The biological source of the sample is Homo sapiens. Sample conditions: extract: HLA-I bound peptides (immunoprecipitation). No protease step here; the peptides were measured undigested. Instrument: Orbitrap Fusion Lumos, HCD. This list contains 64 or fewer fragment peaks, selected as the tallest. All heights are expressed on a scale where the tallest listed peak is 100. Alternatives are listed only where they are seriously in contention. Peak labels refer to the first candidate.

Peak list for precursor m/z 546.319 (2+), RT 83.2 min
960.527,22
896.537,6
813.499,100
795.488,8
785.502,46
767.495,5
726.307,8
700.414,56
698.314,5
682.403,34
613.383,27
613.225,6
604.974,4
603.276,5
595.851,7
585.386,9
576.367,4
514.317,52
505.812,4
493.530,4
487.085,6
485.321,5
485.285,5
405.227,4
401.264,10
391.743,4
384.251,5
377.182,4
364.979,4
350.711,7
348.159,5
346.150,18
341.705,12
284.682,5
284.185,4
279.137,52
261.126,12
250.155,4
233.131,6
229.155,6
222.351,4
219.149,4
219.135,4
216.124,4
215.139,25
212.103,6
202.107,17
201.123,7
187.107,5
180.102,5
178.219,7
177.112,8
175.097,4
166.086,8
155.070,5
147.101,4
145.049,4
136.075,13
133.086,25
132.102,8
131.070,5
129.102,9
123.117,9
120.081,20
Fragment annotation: 132.102 (y1+); 279.137 (y2+); 514.317 (b4+); 613.383 (b5+); 700.414 (b6+); 350.711 (b6++); 813.499 (b7+); 960.527 (b8+); 215.139 (y2-CH4SO+); 261.126 (y2-H2O+); 682.403 (b6-H2O+); 341.705 (b6-H2O++); 795.488 (b7-H2O+); 896.537 (b8-CH4SO+); 585.386 (a5+); 785.502 (a7+); 187.107 (VS internal); 201.123 (SI internal); 348.159 (SIM[Oxidation] internal); 120.081 (F immonium)
Assignment: RPFLVSIM[Oxidation]L, confident
Mods: oxidation on M8
Calculated monoisotopic mass: 1090.6209 Da
Matched intensity: 64%
Backbone bonds with an ion: 5 of 8
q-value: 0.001
Protein: Inositol 1,4,5-trisphosphate-gated calcium channel ITPR2 (ITPR2, Q14571)
Residues: 2288-2296
Precursor neutral mass: 1090.623 Da
Order not shown by the fragments: R1-L4